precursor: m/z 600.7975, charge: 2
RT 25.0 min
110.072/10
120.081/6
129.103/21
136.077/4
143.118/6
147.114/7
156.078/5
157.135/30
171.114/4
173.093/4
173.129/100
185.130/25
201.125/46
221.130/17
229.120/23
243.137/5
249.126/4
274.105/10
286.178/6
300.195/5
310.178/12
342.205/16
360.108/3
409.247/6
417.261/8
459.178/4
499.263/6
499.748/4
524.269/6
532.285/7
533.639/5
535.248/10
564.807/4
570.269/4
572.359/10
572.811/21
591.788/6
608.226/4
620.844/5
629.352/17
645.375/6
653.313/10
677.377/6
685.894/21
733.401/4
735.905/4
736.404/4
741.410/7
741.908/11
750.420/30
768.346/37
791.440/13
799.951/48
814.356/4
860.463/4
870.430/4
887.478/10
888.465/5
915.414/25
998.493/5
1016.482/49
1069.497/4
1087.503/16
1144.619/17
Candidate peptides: {"LATFDEDVYK": "very high"}
Theoretical neutral mass: 1199.5710 Da
Precursor mass error: +7.8 ppm
Matched intensity: 28%
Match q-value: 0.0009
Assignments:
mz,ion
120.081,immonium F
129.103,y1-H2O
136.077,immonium Y
147.114,y1
157.135,a2
185.130,b2
286.178,b3
310.178,y2
360.108,int. DED
409.247,y3
459.178,int. DEDV
524.269,y4
535.248,y9-H2O^2
591.788,precursor-H2O^2
653.313,y5
768.346,y6
915.414,y7
1069.497,y9-H2O
1087.503,y9

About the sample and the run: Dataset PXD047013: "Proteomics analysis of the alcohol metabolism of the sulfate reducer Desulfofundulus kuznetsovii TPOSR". Material from Desulfofundulus sp. TPOSR was analysed. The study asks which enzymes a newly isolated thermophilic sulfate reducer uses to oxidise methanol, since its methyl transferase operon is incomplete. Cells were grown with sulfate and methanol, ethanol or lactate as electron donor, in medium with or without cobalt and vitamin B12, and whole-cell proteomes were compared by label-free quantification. Sample conditions: strain: TPOSR (DSM 110707); genome: GCF_011393055.1; material: cells; treatment: methanol (20 mM) as electron donor; time: mid-exponential phase. Enzymatic digestion was performed using trypsin. For these measurements the instrument was Orbitrap Exploris 480 and fragmentation was done by HCD.